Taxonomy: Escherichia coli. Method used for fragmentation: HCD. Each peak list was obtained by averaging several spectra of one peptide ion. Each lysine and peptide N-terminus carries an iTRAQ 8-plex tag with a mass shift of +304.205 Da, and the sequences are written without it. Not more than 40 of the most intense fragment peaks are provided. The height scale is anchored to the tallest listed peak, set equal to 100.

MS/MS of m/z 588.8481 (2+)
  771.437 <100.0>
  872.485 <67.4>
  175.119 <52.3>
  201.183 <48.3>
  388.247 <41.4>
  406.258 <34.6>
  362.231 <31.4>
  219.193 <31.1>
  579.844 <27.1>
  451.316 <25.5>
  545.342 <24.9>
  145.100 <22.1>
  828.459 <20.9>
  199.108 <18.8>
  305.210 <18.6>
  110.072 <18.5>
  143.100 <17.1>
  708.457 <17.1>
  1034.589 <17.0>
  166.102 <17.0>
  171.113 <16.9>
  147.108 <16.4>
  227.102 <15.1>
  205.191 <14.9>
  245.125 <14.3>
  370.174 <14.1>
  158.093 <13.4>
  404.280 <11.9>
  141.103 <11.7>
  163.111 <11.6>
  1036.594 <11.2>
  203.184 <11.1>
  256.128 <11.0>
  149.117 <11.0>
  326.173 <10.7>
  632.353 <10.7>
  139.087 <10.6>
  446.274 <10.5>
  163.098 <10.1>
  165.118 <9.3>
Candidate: TPEVALSR [0.99]
Mods: only the fixed ones; Formula: C44[13C]7H89N14[15N]O16; Calculated mass: 1175.6817 Da; Matched intensity: 35%; Backbone bonds with an ion: 4 of 7; Protein match: Isoaspartyl dipeptidase (iadA, P39377); Position in protein: 84-91; Protein's organism: Escherichia coli
Ion assignments:
158.09 → y1-NH3
175.12 → y1
245.13 → y2-NH3
305.21 → whole tag
326.17 → internal PEV
406.26 → b1
446.27 → y4
545.34 → y5
579.84 → precursor-H2O++
632.35 → b3
771.44 → y7